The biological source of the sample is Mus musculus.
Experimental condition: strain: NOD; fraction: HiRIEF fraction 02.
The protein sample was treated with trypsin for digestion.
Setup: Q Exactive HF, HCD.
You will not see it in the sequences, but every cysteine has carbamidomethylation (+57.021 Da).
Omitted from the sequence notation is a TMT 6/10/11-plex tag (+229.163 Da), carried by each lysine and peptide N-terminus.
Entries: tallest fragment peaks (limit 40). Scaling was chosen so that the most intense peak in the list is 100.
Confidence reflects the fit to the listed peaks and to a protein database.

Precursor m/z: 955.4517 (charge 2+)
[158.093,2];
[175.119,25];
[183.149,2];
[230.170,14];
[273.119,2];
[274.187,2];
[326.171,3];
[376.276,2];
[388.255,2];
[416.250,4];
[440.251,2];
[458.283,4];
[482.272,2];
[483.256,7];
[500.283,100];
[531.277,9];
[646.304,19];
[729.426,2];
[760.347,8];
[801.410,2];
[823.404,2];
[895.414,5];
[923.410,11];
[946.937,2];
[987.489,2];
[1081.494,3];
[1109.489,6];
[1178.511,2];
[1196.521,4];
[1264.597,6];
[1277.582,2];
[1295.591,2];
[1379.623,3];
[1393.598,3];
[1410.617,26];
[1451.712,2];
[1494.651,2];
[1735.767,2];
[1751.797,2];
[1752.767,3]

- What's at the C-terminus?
  That is arginine (R).

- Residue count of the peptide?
  Length: 13 residues.

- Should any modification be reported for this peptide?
  No.

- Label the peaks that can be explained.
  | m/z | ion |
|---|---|
| 175.119 | y1 |
| 500.283 | y4 |
| 801.410 | y7 |
| 987.489 | y8 |
| 1264.597 | y10 |
| 1379.623 | y11 |
| 1494.651 | y12 |
| 416.250 | b1 |
| 531.277 | b2 |
| 646.304 | b3 |
| 760.347 | b4 |
| 923.410 | b5 |
| 1109.489 | b6 |
| 1196.521 | b7 |
| 1295.591 | b8 |
| 1410.617 | b9 |
| 1735.767 | b12 |
| 158.093 | y1-NH3 |
| 273.119 | y2-NH3 |
| 482.272 | y4-H2O |
| 483.256 | y4-NH3 |
| 1178.511 | b7-H2O |
| 1277.582 | b8-H2O |
| 1393.598 | b9-NH3 |
| 388.255 | a1 |
| 895.414 | a5 |
| 1081.494 | a6 |
| 946.937 | precursor-NH3++ |
| 326.171 | DPL internal |
| 230.170 | tag ion |

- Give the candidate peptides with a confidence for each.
  WDDNYWSVDPLDR, probability 0.99

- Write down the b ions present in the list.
  b1, b2, b3, b4, b5, b6, b7, b8, b9 and b12.

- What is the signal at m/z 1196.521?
  m/z 1196.521, ion b7, the first 7 residues (WDDNYWS), charge 1+.